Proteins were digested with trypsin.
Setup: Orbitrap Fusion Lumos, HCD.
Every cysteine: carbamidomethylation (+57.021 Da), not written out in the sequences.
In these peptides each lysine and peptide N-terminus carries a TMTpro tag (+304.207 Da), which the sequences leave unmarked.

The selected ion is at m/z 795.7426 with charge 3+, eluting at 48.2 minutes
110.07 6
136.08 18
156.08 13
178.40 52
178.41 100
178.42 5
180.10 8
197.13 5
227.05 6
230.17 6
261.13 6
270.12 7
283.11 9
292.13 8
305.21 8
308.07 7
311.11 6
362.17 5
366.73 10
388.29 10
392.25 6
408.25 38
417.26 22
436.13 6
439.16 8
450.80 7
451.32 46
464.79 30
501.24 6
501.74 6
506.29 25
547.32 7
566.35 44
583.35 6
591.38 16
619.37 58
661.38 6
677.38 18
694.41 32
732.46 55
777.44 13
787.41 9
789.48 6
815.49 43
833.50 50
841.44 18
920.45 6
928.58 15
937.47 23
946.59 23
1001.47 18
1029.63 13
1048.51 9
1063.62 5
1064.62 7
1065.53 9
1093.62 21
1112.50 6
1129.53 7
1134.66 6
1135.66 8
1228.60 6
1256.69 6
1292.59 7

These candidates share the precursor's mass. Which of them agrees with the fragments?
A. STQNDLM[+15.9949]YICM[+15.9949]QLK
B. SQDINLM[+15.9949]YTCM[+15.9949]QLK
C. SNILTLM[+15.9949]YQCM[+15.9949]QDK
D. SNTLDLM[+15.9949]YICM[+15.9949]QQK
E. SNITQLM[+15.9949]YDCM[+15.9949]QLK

C, i.e. SNILTLM[+15.9949]YQCM[+15.9949]QDK.

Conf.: almost certain, 99%
What each peak is:
136.08,imm(Y)
261.13,internal LM[+15.9949]
283.11,internal M[+15.9949]Y-CO
292.13,internal YQ
305.21,intact tag
308.07,internal CM[+15.9949]
311.11,internal M[+15.9949]Y
362.17,internal TLM[+15.9949]
392.25,b1
436.13,internal QCM[+15.9949]
439.16,internal M[+15.9949]YQ
451.32,y1
501.24,y5++
501.74,y5++ M+1
506.29,b2
566.35,y2
591.38,a3
619.37,b3
677.38,y3-NH3
694.41,y3
732.46,b4
777.44,y4-CH4SO
815.49,b5-H2O
833.50,b5
841.44,y4
928.58,b6-H2O
937.47,y5-CH4SO
946.59,b6
1001.47,y5
1029.63,b7-CH4SO
1065.53,y6-CH4SO
1093.62,b7
1112.50,y6-NH3
1129.53,y6
1228.60,y7-CH4SO
1256.69,b8
1292.59,y7